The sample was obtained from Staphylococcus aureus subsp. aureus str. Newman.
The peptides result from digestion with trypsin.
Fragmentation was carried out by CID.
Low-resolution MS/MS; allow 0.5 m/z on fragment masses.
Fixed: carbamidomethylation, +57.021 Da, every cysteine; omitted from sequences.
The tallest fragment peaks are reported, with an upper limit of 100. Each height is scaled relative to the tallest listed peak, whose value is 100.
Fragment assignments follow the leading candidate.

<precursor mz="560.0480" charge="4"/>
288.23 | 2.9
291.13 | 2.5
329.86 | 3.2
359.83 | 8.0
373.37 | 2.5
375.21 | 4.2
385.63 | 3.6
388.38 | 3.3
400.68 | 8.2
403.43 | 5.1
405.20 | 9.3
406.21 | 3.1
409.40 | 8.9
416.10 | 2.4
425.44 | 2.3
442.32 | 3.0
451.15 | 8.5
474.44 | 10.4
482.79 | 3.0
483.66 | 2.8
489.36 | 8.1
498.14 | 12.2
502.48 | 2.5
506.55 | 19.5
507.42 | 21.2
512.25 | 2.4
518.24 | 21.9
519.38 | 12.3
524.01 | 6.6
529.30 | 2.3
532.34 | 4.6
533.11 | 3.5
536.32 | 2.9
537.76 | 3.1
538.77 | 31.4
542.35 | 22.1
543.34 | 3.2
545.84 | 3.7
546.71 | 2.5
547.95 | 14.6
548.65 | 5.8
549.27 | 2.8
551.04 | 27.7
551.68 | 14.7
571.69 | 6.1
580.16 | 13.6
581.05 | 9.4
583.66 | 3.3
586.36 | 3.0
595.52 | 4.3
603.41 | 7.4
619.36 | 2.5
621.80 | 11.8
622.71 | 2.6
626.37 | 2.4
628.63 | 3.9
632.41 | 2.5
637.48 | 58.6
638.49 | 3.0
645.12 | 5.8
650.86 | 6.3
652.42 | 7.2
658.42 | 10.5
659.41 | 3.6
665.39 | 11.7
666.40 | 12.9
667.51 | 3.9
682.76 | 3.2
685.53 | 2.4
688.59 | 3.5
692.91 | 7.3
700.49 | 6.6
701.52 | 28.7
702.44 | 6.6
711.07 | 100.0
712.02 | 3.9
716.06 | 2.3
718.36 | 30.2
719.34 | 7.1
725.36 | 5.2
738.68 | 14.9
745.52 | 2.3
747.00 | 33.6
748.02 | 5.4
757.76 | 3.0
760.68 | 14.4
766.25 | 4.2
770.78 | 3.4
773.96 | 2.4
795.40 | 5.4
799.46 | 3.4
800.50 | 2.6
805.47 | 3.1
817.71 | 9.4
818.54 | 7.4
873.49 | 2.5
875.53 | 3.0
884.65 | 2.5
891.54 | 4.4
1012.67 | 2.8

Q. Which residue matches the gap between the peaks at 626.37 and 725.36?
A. A gap of 98.99 fits valine (V), residue mass 99.07.

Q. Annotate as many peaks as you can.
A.
288.23: y2
375.21: y3
489.36: y4
603.41: y5
718.36: y6
359.83: y6^2
409.40: y7^2
626.37: b6
725.36: b7
637.48: b12^2
711.07: b13^2
474.44: b13^3
760.68: b14^2
507.42: b14^3
621.80: b17^3
719.34: y6 13C

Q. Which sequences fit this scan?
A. GNKVNIVKGEAYFVDNNSLR
Assignment confidence: 99%